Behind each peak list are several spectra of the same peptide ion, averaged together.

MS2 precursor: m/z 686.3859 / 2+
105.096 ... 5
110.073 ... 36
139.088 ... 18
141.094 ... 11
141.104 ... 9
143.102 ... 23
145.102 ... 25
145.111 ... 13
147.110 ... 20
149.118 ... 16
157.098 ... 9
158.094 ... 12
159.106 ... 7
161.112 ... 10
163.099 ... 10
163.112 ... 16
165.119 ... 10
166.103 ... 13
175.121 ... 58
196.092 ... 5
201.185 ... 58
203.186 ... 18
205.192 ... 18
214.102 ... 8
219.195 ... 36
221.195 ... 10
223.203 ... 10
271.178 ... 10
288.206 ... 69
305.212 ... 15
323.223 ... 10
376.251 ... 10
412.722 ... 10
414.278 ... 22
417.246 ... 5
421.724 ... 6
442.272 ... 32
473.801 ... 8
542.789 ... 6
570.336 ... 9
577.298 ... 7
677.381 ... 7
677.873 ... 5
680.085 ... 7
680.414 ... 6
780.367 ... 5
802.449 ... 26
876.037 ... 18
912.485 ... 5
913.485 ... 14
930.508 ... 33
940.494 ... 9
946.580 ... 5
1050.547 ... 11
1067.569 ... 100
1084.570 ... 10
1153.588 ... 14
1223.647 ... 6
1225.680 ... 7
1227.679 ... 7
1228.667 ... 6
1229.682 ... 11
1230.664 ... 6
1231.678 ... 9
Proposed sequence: (itraq8)-HQGNTIEIR, high
Mods: an iTRAQ 8-plex tag on the N-terminus
Intensity explained: 47%
Bond coverage: 6 of 8
Source protein: D-ribose pyranase (rbsD, P04982)
Protein positions: 94-102
Order not fixed by the main ion series: G3-T5
Peak annotations: 110.073 -> imm. H; 158.094 -> y1-NH3; 175.121 -> y1; 271.178 -> y2-NH3; 288.206 -> y2; 305.212 -> intact tag; 412.722 -> b5-H2O^2; 414.278 -> a1; 417.246 -> y3; 421.724 -> b5^2; 442.272 -> b1; 542.789 -> b7^2; 570.336 -> b2; 677.381 -> parent-H2O^2; 677.873 -> parent-NH3^2; 802.449 -> y7; 912.485 -> y8-H2O; 913.485 -> y8-NH3; 930.508 -> y8; 1067.569 -> b7-NH3; 1084.570 -> b7

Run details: Organism: Escherichia coli. Method used for fragmentation: HCD.